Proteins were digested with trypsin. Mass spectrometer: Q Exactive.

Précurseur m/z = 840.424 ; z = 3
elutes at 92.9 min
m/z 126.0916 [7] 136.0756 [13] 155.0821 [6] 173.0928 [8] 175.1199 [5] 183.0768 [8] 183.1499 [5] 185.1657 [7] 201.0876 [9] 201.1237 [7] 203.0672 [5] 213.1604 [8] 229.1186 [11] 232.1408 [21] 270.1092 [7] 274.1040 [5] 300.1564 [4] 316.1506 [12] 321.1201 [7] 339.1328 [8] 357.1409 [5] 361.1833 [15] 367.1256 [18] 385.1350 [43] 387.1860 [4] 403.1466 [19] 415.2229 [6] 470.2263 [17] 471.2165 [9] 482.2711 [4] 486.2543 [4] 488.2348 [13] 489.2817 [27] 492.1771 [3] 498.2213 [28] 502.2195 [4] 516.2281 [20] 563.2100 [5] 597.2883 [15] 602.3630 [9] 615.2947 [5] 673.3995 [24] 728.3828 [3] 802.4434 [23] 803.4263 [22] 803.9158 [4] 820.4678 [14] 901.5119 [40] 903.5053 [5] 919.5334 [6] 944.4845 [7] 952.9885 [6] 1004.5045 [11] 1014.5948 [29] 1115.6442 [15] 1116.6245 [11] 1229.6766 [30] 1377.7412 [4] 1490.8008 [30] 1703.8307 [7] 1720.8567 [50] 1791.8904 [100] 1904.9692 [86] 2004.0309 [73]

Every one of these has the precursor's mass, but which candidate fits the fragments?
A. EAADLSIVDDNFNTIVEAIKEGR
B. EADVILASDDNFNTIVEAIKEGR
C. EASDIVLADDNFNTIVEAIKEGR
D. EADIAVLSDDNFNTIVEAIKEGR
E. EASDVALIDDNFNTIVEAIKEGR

C; EASDIVLADDNFNTIVEAIKEGR. Ion types: b and y; matched: 15 for A, 15 for B, 22 for C, 15 for D and 17 for E.

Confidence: 99%
Peak annotations: y(1) 175.1199 | y(2) 232.1408 | y(3) 361.1833 | y(4) 489.2817 | y(5) 602.3630 | y(6) 673.3995 | y(7) 802.4434 | y(8) 901.5119 | y(9) 1014.5948 | y(10) 1115.6442 | y(11) 1229.6766 | y(13) 1490.8008 | y(15) 1720.8567 | y(16) 1791.8904 | y(17) 1904.9692 | y(17)++ 952.9885 | y(18) 2004.0309 | b(2) 201.0876 | b(4) 403.1466 | b(5) 516.2281 | b(6) 615.2947 | b(7) 728.3828 | y(15)-NH3 1703.8307 | y(17)-NH3++ 944.4845 | b(2)-H2O 183.0768 | b(3)-H2O 270.1092 | b(4)-H2O 385.1350 | b(5)-H2O 498.2213 | b(6)-H2O 597.2883 | a(2) 173.0928 | a(5) 488.2348 | internal-IV-CO 185.1657 | internal-DI-CO 201.1237 | internal-SD 203.0672 | internal-IV 213.1604 | internal-DI 229.1186 | internal-ASD 274.1040 | internal-LAD 300.1564 | internal-SDI 316.1506 | internal-ASDI 387.1860 | internal-SDIV 415.2229 | internal-DDNF 492.1771